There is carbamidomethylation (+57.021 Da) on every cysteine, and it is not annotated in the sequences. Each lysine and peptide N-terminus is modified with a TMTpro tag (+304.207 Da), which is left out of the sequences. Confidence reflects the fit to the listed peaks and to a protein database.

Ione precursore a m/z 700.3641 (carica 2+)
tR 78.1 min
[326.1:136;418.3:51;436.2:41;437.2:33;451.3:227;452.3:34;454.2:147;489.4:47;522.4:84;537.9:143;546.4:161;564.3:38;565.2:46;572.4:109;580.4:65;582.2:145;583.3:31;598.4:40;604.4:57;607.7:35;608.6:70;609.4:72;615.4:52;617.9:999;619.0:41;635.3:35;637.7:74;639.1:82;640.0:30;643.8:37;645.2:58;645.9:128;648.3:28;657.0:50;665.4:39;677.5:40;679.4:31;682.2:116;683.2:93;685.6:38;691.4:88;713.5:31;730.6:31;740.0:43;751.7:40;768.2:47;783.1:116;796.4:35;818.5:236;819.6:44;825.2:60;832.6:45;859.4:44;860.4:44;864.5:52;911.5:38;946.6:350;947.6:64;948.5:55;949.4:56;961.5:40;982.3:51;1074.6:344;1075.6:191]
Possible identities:
* LADTLQQCF | confident
Chemical formula: C55[13C]7H99N13[15N]2O19S
Theoretical neutral mass: 1398.7138 Da
Explained intensity: 37%
Cleavages seen: 6 of 8
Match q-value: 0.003
From protein: FYVE and coiled-coil domain-containing protein 1 (FYCO1, Q9BQS8)
Protein's organism: Homo sapiens
Specificity: one end was not made by the enzyme
Order taken from the database: T4-L5, C8-F9
Ions assigned: 326.1 is y2 | 418.3 is b1 | 436.2 is y3-H2O | 454.2 is y3 | 489.4 is b2 | 564.3 is y4-H2O | 565.2 is y4-NH3 | 582.2 is y4 | 583.3 is y4 M+1 | 604.4 is b3 | 691.4 is precursor-H2O^2 | 796.4 is y6 | 818.5 is b5 | 819.6 is b5 M+1 | 911.5 is y7 | 946.6 is b6 | 947.6 is b6 M+1 | 982.3 is y8 | 1074.6 is b7 | 1075.6 is b7 M+1

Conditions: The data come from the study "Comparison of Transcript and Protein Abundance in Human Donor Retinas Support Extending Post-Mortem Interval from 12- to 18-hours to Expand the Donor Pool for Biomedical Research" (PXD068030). Material from Homo sapiens was analysed. Conditions of this sample: material: retina (macular punch inferior to fovea); mixed in multiplex: post-mortem interval 12 h and 18 h, 7 donors; fraction: high pH fraction 23% acetonitrile. Digestion: trypsin. For these measurements the instrument was Orbitrap Eclipse and fragmentation was done by CID. Fragment masses are of low resolution, good to about 0.5 m/z.